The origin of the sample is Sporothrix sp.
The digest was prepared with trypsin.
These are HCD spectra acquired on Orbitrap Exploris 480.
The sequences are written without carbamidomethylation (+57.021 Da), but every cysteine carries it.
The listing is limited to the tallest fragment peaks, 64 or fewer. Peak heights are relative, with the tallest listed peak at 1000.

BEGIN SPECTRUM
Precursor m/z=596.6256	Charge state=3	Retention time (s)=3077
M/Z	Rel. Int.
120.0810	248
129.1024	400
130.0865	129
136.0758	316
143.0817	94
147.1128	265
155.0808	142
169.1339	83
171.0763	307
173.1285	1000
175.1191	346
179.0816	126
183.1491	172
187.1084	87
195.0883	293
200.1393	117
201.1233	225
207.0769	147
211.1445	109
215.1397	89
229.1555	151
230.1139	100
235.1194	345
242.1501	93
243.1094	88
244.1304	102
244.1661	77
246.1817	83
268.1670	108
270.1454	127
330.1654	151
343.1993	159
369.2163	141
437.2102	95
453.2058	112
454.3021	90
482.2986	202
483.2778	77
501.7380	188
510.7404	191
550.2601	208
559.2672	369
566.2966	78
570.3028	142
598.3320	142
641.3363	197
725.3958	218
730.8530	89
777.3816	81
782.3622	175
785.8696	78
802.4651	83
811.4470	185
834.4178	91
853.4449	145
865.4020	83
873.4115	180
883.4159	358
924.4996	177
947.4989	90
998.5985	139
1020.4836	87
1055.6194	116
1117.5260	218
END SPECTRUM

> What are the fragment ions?
136.0758 = imm. Y; 173.1285 = a2+; 175.1191 = y1+; 201.1233 = b2+; 501.7380 = y8-H2O++; 510.7404 = y8++; 550.2601 = y9-H2O++; 559.2672 = y9++; 566.2966 = y4+; 782.3622 = y6+; 865.4020 = y7-H2O+; 883.4159 = y7+; 1020.4836 = y8+; 1117.5260 = y9+

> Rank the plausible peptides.
SLQNIDPHTSEYIDR
Match probability: 99%

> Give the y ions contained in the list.
y1, y4, y6, y7, y8 and y9.

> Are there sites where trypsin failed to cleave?
None were missed.